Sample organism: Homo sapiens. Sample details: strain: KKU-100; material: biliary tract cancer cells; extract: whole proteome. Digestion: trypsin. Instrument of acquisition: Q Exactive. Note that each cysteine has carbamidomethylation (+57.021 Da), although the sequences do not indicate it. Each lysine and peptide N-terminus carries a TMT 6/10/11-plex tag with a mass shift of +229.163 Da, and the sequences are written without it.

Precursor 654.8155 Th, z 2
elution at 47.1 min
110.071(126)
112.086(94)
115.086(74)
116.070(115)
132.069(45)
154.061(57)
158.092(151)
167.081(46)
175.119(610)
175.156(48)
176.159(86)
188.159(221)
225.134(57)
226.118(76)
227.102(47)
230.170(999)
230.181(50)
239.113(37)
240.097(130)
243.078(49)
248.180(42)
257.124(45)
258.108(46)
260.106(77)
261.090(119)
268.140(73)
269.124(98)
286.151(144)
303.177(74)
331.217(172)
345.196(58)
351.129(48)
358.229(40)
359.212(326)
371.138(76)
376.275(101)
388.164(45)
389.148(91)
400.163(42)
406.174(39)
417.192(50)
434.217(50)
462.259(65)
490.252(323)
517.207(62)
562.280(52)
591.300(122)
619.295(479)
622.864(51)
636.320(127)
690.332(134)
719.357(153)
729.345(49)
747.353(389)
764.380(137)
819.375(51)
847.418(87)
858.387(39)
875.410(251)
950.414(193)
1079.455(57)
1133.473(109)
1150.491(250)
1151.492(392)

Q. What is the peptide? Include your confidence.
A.
1) EMEQQMQR | 0.99

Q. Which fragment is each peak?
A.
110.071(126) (n/a)
112.086(94) (Imm-R-17)
115.086(74) (n/a)
116.070(115) (n/a)
132.069(45) (n/a)
154.061(57) (n/a)
158.092(151) (y1-17)
167.081(46) (n/a)
175.119(610) (y1)
175.156(48) (n/a)
176.159(86) (n/a)
188.159(221) (n/a)
225.134(57) (n/a)
226.118(76) (n/a)
227.102(47) (n/a)
230.170(999) (cleaved tag)
230.181(50) (n/a)
239.113(37) (n/a)
240.097(130) (int EQ-18)
243.078(49) (int ME-18)
248.180(42) (n/a)
257.124(45) (int QQ)
258.108(46) (int EQ)
260.106(77) (int QM)
261.090(119) (int ME)
268.140(73) (n/a)
269.124(98) (n/a)
286.151(144) (y2-17)
303.177(74) (y2)
331.217(172) (a1)
345.196(58) (n/a)
351.129(48) (n/a)
358.229(40) (n/a)
359.212(326) (b1)
371.138(76) (int MEQ-18)
376.275(101) (n/a)
388.164(45) (int QQM)
389.148(91) (int MEQ)
400.163(42) (n/a)
406.174(39) (n/a)
417.192(50) (y3-17)
434.217(50) (y3)
462.259(65) (a2)
490.252(323) (b2)
517.207(62) (int MEQQ)
562.280(52) (y4)
591.300(122) (a3)
619.295(479) (b3)
622.864(51) (n/a)
636.320(127) (n/a)
690.332(134) (y5)
719.357(153) (a4)
729.345(49) (b4-18)
747.353(389) (b4)
764.380(137) (n/a)
819.375(51) (y6)
847.418(87) (a5)
858.387(39) (b5-17)
875.410(251) (b5)
950.414(193) (y7)
1079.455(57) (n/a)
1133.473(109) (n/a)
1150.491(250) (n/a)
1151.492(392) (n/a)

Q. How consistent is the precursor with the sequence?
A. The calculated value is m/z 654.8155, and the resulting error is 0.0 ppm.

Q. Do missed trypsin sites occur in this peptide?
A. No.

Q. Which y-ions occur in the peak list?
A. y1, y2, y3, y4, y5, y6 and y7.